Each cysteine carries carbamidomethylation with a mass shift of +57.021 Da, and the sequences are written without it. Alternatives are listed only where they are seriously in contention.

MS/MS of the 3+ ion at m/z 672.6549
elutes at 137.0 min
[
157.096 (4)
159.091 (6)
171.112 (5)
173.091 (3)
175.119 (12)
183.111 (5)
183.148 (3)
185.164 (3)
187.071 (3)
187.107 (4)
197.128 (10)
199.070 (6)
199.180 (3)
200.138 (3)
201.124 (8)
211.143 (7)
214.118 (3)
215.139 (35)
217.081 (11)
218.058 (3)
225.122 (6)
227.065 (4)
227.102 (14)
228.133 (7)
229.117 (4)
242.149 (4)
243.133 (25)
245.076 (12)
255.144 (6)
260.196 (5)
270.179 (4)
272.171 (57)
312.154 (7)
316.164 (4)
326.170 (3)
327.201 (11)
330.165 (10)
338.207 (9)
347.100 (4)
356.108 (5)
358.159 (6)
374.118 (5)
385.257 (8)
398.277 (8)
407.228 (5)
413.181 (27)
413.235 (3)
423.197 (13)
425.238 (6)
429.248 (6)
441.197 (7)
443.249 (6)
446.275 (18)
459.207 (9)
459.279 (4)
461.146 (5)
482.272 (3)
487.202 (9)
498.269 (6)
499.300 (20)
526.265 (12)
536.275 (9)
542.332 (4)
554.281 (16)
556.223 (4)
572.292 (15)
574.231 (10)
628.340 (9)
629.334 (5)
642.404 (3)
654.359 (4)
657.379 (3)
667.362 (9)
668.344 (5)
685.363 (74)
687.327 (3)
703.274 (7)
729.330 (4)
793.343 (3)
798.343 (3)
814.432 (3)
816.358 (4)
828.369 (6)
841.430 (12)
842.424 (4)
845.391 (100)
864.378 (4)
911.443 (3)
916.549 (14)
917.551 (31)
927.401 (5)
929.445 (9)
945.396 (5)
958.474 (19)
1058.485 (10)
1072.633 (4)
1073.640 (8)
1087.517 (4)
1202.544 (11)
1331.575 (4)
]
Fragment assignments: 175.119 y1 +R, 272.171 y2 +P, 385.257 y3 +I, 499.300 y4 +N, 628.340 y5 +E, 685.363 y6 +G, 845.391 y7 +C, 423.197 y7++, 958.474 y8 +I, 1087.517 y9 +E, 1202.544 y10 +D, 1331.575 y11 +E, 243.133 b2 +EI, 443.249 b4 +IS, 572.292 b5 +E, 929.445 b8 +IED, 1058.485 b9 +E, 255.144 y2-NH3, 482.272 y4-NH3, 828.369 y7-NH3, 225.122 b2-H2O, 338.207 b3-H2O, 425.238 b4-H2O, 554.281 b5-H2O, 667.362 b6-H2O, 215.139 a2, 183.111 internal IS-H2O, 183.148 internal IP-CO, 187.071 internal GE, 199.070 internal SE-H2O, 200.138 internal NI-CO, 201.124 internal IS, 211.143 internal IP, 217.081 internal SE, 218.058 internal CG, 227.065 internal ED-H2O, 228.133 internal NI, 245.076 internal ED, 312.154 internal ISE-H2O, 330.165 internal ISE, 347.100 internal CGE, 356.108 internal EDE-H2O, 358.159 internal IED, 374.118 internal EDE, 459.207 internal SEIE, 461.146 internal CGEN, 487.202 internal EIED
Possible peptides:
- EIISEIEDEICGENIPR	99%
Modified residues: only the fixed ones
Chemical formula: C84H138N22O33S
Theoretical neutral mass: 2014.9517 Da
Error: -4.4 ppm
Observed mass: 2014.943 Da
Cleavage: one end was not made by the enzyme

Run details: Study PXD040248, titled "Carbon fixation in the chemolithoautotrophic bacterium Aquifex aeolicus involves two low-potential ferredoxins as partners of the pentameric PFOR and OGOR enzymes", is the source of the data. The biological source of the sample is Aquifex aeolicus. Sample conditions: strain: VF5; material: cells; medium: SME mineral medium with thiosulfate under H2/CO2; time: late exponential phase; extract: total protein extract (5% SDS), S-Trap digestion. Proteins were digested with trypsin. Spectra were recorded on Q Exactive using HCD fragmentation.